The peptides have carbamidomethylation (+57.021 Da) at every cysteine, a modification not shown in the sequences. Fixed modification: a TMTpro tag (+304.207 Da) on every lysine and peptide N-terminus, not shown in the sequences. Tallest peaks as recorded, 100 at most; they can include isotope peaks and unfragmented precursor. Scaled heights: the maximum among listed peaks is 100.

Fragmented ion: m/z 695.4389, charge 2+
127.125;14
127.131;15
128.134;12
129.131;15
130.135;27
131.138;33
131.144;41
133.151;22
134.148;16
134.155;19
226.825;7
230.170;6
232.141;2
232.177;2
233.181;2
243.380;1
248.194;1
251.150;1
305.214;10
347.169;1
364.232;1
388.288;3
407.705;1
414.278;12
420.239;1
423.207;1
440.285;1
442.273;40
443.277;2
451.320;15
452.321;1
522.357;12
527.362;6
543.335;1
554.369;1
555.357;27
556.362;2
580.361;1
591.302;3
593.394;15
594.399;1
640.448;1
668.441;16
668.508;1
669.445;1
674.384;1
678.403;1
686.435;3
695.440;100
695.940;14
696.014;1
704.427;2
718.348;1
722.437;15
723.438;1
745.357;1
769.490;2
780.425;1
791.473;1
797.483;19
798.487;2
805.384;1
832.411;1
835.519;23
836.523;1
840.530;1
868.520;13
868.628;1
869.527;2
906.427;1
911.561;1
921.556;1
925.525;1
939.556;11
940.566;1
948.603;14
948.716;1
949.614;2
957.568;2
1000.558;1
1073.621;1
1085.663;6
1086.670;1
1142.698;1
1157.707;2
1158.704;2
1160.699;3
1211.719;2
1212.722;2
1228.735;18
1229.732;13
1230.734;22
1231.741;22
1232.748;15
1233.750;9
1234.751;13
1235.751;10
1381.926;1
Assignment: HILEAAK, 99%
Chemical formula: C51[13C]14H110N12[15N]4O16
Monoisotopic mass: 1388.8637 Da
Precursor mass error: -0.3 ppm
Intensity explained: 76%
Bonds covered: 6 of 6
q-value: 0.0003
Organism: Bdellovibrio bacteriovorus
Residues whose order the peaks leave open: none
Peak labels: [(451.320, "y1"), (522.357, "y2"), (593.394, "y3"), (722.437, "y4"), (835.519, "y5"), (948.603, "y6"), (442.273, "b1"), (555.357, "b2"), (668.441, "b3"), (797.483, "b4"), (868.520, "b5"), (939.556, "b6"), (704.427, "y4-H2O"), (414.278, "a1"), (527.362, "a2"), (640.448, "a3"), (769.490, "a4"), (840.530, "a5"), (911.561, "a6"), (686.435, "prec-H2O++"), (695.440, "prec++"), (305.214, "whole tag"), (127.125, "tag reporter"), (127.131, "tag reporter"), (128.134, "tag reporter"), (129.131, "tag reporter"), (130.135, "tag reporter"), (131.138, "tag reporter"), (131.144, "tag reporter"), (133.151, "tag reporter"), (134.148, "tag reporter"), (134.155, "tag reporter"), (443.277, "b1 13C"), (452.321, "y1 13C"), (556.362, "b2 13C"), (594.399, "y3 13C"), (669.445, "b3 13C"), (695.940, "prec++ 13C"), (723.438, "y4 13C"), (798.487, "b4 13C"), (836.523, "y5 13C"), (869.527, "b5 13C"), (940.566, "b6 13C"), (949.614, "y6 13C")]

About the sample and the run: The sample was prepared from Bdellovibrio bacteriovorus HD100. The sample: strain: HD100 and K-12 MG1655; material: cell pellet; genotype: wild type; medium: Ca/HEPES buffer. Protease used: trypsin. Acquisition was done on Orbitrap Fusion Lumos.